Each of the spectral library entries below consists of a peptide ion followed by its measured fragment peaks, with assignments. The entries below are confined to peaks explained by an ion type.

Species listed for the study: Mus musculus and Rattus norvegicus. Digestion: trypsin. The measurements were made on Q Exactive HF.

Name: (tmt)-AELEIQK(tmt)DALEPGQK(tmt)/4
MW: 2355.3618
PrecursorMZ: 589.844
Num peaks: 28
155.0805 11 int PG
230.1686 100 cleaved tag
243.1321 6 int EL
273.2107 9 a1
283.1384 8 int PGQ
301.2051 15 b1
329.7056 64 y4++
376.2730 59 y1
402.2520 13 a2
430.2471 50 b2
473.2878 15 int K(tmt)D
487.3034 11 y2-NH3
504.3312 22 y2
515.3351 6 a3
543.3306 33 b3
561.3522 56 y3
601.3484 14 int QK(tmt)D
635.8892 9 b7++
644.3773 10 a4
657.4079 20 int K(tmt)DAL
658.4046 80 y4
672.3725 69 b4
693.4011 50 b8++
714.4280 7 int IQK(tmt)D
728.9197 54 b9++
769.4382 5 y5-H2O
785.4601 44 b5
849.9822 57 b11++
Est. probability: 99%

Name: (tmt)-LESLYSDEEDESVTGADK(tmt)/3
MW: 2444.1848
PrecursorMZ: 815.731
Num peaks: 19
136.0748 42 Y immonium
230.1689 100 cleaved tag
245.0748 13 int DE
314.0953 11 int SDE-H2O
315.2577 15 a1
332.1060 10 int SDE
343.2517 19 b1
376.2730 58 y1
472.2941 14 b2
491.2996 39 y2
531.3308 12 a3
559.3262 44 b3
619.3566 71 y4
644.4161 21 a4
672.4095 47 b4
720.4051 96 y5
835.4705 60 b5
1037.5342 20 b7
1410.6312 19 b10
Est. probability: 99%

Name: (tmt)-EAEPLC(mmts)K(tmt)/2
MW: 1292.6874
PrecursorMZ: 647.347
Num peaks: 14
230.1687 100 cleaved tag
331.2159 19 a1
359.2103 28 b1
376.2734 11 y1
402.2529 7 a2
430.2462 9 b2
525.2702 8 y2
531.2933 7 a3
559.2886 28 b3
638.3497 2 y3
735.4044 34 y4
769.4251 2 b5
864.4480 4 y5
935.4827 6 y6
Est. probability: 99%

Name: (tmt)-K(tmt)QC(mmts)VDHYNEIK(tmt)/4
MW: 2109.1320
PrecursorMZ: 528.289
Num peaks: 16
110.0710 81 H immonium
136.0751 85 Y immonium
230.1689 100 cleaved tag
358.2457 9 b2++
376.2734 64 y1
405.8823 11 b6+++
460.2360 7 b7+++
489.3587 28 y2
498.2499 8 b8+++
524.0307 14 precursor-NH3++++
524.2820 12 precursor-NH3++++ iso1
539.7906 92 b5++
541.2646 10 b9+++
608.3201 36 b6++
618.4000 14 y3
732.4415 26 y4
Est. probability: 99%

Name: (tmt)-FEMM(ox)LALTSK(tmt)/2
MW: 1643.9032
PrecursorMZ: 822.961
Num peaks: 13
120.0802 67 F immonium
230.1687 100 cleaved tag
349.2405 16 a1
376.2730 66 y1
377.2353 14 b1
637.3273 33 b3
677.4349 47 y4
748.4731 45 y5
784.3613 26 b4
861.5600 32 y6
944.5955 27 y7-CH4SO
1008.5864 33 y7
1251.6337 14 b9-H2O
Est. probability: 85%

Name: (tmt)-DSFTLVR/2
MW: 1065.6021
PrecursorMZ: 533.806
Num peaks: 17
112.0865 9 R-NH3 immonium
120.0802 61 F immonium
158.0915 27 y1-NH3
175.1179 72 y1
215.1384 6 int TL
230.1686 100 cleaved tag
318.1433 8 int SFT-H2O
336.1539 6 int SFT
345.1945 33 b1
404.2308 9 a2
432.2274 25 b2
551.3022 6 a3
579.2960 21 b3
680.3394 34 b4
722.4183 18 y6
775.4173 7 b5-H2O
793.4277 20 b5
Est. probability: 99%